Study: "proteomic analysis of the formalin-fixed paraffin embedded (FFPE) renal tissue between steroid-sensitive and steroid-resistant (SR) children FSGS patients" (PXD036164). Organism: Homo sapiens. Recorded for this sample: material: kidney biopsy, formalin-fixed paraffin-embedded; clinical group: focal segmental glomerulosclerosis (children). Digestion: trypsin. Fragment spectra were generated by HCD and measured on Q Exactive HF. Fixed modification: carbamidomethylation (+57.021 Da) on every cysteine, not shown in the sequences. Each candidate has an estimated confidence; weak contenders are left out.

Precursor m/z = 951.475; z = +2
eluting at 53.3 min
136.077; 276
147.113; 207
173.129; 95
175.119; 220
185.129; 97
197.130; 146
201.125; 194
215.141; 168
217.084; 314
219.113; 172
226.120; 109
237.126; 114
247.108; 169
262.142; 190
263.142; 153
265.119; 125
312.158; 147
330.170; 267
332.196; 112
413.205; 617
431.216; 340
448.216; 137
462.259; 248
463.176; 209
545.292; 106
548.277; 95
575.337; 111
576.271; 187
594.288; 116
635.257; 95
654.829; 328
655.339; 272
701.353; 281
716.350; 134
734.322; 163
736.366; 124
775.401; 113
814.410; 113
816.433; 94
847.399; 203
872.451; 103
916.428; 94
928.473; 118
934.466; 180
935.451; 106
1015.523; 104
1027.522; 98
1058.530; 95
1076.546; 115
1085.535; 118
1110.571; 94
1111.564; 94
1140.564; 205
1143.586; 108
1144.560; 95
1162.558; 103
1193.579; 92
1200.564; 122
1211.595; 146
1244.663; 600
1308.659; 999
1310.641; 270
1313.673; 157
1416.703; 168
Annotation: y1 +K 147.113, y2 +D 262.142, y4 +SI 462.259, y5 +I 575.337, y10 1140.564, y11 +A 1211.595, y12 +P 1308.659, y12++ 654.829, y13++ +Y 736.366, b2 +TD 217.084, b3 +I 330.170, b4 +T 431.216, b5 +Y 594.288, y11-H2O 1193.579, y12-CH4SO 1244.663, b3-H2O 312.158, b4-H2O 413.205, b5-H2O 576.271, IS-CO internal 173.129, IT-H2O internal 197.130, IS internal 201.125, IT internal 215.141, PAG internal 226.120, TY-CO internal 237.126, TY-H2O internal 247.108, TY internal 265.119, PAGFM(ox)D internal 635.257, immonium Y 136.077
Match: TDITYPAGFM(ox)DVISIDK 99%
PTMs: oxidation on M10 | Formula: C85H132N18O29S | Theoretical neutral mass: 1900.9128 Da | Explained intensity: 57% | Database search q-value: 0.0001 | Source protein: Small ribosomal subunit protein eS4, X isoform (RPS4X, P62701) | Residues: 78-94 | Organism: Homo sapiens